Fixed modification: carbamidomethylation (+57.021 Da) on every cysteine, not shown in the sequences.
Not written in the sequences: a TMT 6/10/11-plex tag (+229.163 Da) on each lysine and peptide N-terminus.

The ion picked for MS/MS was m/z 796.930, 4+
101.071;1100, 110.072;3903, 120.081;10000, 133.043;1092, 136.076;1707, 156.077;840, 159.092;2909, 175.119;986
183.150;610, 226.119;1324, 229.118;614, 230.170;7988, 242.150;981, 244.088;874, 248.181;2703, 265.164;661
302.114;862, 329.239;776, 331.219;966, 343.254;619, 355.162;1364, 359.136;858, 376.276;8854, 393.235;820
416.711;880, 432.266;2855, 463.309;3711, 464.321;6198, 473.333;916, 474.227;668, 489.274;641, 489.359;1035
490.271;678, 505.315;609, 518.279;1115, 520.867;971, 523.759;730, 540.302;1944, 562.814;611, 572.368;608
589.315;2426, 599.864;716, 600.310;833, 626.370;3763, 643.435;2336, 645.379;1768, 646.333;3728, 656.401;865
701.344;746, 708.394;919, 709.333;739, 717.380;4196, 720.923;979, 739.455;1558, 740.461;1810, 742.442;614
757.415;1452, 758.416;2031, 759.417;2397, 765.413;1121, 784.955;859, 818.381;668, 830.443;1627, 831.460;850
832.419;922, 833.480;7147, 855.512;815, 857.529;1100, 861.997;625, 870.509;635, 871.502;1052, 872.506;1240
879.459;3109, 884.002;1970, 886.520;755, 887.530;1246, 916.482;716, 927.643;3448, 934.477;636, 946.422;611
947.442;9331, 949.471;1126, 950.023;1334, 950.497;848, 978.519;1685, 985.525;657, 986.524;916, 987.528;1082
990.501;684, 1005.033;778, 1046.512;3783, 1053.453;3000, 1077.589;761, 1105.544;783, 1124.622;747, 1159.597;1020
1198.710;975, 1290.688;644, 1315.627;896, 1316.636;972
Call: GSGSAGWDVIQMTPQEIAVNLRPGDK
Assignment confidence: 0.99
Formula: C133[13C]8H228N36[15N]2O43S
Monoisotopic mass: 3183.6752 Da
Intensity explained: 35%
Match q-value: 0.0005
Protein's organism: Homo sapiens
Residues the ladder does not order: G1-S4, Q11-M12, A18-R22, P23-D25
Ions assigned: imm Q = 101.071; imm W = 159.092; tag ion = 230.170; internal-PQE = 355.162; internal-GWD = 359.136; y(1)+ = 376.276; b(4)+ = 518.279; b(5)+ = 589.315; y(9)++ = 599.864; y(4)+ = 645.379; b(6)+ = 646.333; y(10)++ = 656.401; y(11)++ = 720.923; y(12)++ = 784.955; b(7)+ = 832.419; y(13)++ = 833.480; y(14)++ = 884.002; b(8)+ = 947.442; y(16)-NH3++ = 1005.033; b(9)+ = 1046.512; b(10)+ = 1159.597; y(9)+ = 1198.710

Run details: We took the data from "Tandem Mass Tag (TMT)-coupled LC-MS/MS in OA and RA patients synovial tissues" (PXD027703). The biological source of the sample is Homo sapiens. Recorded for this sample: run type: fraction series; material: synovial tissue; mixed groups: rheumatoid arthritis pools and osteoarthritis pools; extract: high pH reversed-phase peptide fraction. The peptides come from proteins digested with trypsin. The fragmentation method was HCD, and the measurements were made on Q Exactive.